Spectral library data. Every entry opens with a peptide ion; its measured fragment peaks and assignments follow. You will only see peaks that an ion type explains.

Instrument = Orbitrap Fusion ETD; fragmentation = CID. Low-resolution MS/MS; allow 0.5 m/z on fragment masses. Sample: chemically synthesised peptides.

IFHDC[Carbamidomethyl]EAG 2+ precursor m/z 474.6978
147.0 4 y2
398.1 2 b3
428.4 12 b7-18^2+
436.1 3 y4
437.3 100 b7^2+
465.7 25 precursor-18^2+
513.2 4 b4
673.2 4 b5
802.3 26 b6
803.2 7 b6 iso1
873.3 2 b7
P(correct): 99%

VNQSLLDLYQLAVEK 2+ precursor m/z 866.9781
276.1 7 y2
342.2 4 b3
375.2 21 y3
411.2 4 b4-18
446.2 21 y4
524.3 10 b5-18
542.2 16 b5
559.3 17 y5
637.4 8 b6-18
638.3 12 b6-17
655.3 17 b6
670.4 5 y6-17
687.4 32 y6
688.4 5 y6 iso1
751.6 15 y13-18^2+
753.4 5 b7-17
760.5 27 y13^2+
770.3 12 b7
817.5 6 y14^2+
850.4 54 y7
851.5 12 y7 iso1
857.7 20 precursor-18^2+
883.4 10 b8
963.5 24 y8
964.5 6 y8 iso1
1028.5 5 b9-18
1029.5 8 b9-17
1046.5 16 b9
1047.5 4 b9 iso1
1078.5 100 y9
1079.5 23 y9 iso1
1174.5 11 b10
1191.6 99 y10
1192.6 26 y10 iso1
1270.6 6 b11-17
1287.6 19 b11
1288.6 6 b11 iso1
1304.7 19 y11
1305.7 6 y11 iso1
1341.7 7 b12-17
1358.7 30 b12
1359.7 9 b12 iso1
1391.7 23 y12
1392.7 7 y12 iso1
1457.7 18 b13
1458.8 5 b13 iso1
1586.7 6 b14
P(correct): 99%

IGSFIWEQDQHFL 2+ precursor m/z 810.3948
377.3 6 a4
387.1 5 b4-18
405.1 12 b4
416.2 6 y3
490.3 10 a5
500.3 10 b5-18
518.3 11 b5
527.2 5 y4-17
544.3 7 y4
659.3 19 y5
660.3 6 y5 iso1
671.4 14 b11^2+
704.3 13 b6
705.3 5 b6 iso1
725.4 8 y11^2+
745.0 32 b12^2+ or y12-18^2+
769.3 5 y6-18
770.3 8 y6-17
787.4 23 y6
788.4 7 y6 iso1
801.2 27 precursor-18^2+
833.4 5 b7
898.3 5 y7-18
916.4 39 y7
917.3 11 y7 iso1
943.4 6 b8-18
961.5 9 b8
1076.5 14 b9
1085.4 5 y8-17
1102.4 100 y8
1103.4 30 y8 iso1
1204.5 6 b10
1215.5 17 y9
1216.5 6 y9 iso1
1341.6 5 b11
P(correct): 99%

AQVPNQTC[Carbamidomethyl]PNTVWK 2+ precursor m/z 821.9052
299.2 17 b3
333.1 17 y2
432.3 8 y3
533.2 9 y4
638.2 14 b6
672.7 94 y11^2+
739.4 15 b7
744.4 44 y6
745.4 20 y6 iso1
813.2 100 precursor-18^2+
882.4 8 b8-17
899.4 22 b8
900.5 8 b8 iso1
904.4 28 y7
905.4 13 y7 iso1
1005.4 22 y8
1006.4 13 y8 iso1
1310.5 23 b12
1311.5 15 b12 iso1
1344.6 56 y11
1345.6 48 y11 iso1
1496.6 8 b13
1497.6 8 b13 iso1
P(correct): 99%